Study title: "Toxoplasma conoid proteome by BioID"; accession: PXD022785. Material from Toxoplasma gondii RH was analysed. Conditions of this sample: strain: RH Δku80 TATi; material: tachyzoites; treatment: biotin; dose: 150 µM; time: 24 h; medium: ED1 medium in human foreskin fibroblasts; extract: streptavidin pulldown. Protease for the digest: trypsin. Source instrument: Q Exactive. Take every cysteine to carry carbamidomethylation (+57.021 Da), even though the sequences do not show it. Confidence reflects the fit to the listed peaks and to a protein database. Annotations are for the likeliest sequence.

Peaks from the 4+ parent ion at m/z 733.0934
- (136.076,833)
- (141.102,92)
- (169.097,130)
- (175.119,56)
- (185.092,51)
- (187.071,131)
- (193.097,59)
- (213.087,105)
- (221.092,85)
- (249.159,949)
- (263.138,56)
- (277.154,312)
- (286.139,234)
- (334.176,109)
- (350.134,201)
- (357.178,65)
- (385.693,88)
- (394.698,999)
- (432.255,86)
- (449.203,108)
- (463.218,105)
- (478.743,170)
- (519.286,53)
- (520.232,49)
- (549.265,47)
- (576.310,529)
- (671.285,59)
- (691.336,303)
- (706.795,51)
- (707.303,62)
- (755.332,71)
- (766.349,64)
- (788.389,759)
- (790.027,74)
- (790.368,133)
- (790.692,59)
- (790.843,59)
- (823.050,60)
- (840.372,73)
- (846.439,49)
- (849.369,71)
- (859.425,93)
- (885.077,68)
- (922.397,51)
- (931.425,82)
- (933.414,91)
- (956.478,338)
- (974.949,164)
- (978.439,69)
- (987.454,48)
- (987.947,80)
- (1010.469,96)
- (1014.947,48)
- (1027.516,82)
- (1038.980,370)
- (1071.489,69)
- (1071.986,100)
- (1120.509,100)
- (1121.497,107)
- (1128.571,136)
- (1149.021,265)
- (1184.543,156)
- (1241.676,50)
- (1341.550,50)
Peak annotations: y1 +R at 175.119, y4 +GLS at 432.255, y5 +S at 519.286, y6 +G at 576.310, y7 +D at 691.336, y8 +P at 788.389, y8 2+ at 394.698, y9 +A at 859.425, y10 +P at 956.478, y10 2+ at 478.743, y11 +A at 1027.516, y12 +T at 1128.571, y18 2+ at 931.425, y19 2+ +S at 974.949, y20 2+ +A at 1010.469, y21 2+ +G at 1038.980, y22 2+ +Y at 1120.509, y23 2+ +G at 1149.021, y23 3+ at 766.349, y24 2+ +A at 1184.543, y24 3+ at 790.027, y25 3+ +V at 823.050, y27 3+ +GE at 885.077, b2 +IY at 277.154, b3 +G at 334.176, b4 +E at 463.218, b21 2+ at 1071.489, y8-H2O 2+ at 385.693, b19-H2O 2+ at 978.439, a2 at 249.159, AP-CO internal at 141.102, AP internal at 169.097, PD-CO internal at 185.092, GE internal at 187.071, YG-CO internal at 193.097, PD internal at 213.087, YG internal at 221.092, GEV internal at 286.139, YGE internal at 350.134, GEVA internal at 357.178, YGEV internal at 449.203, immonium Y at 136.076, y24 3+ 13C at 790.368, b21 2+ 13C at 1071.986
Peptide: IYGEVAGYGASCDAHHITAPAPDGSGLSR
Confidence: 99%
Calculated mass: 2928.3461 Da
Error: -0.5 ppm
Matched intensity: 88%
Cleavages seen: 20 of 28
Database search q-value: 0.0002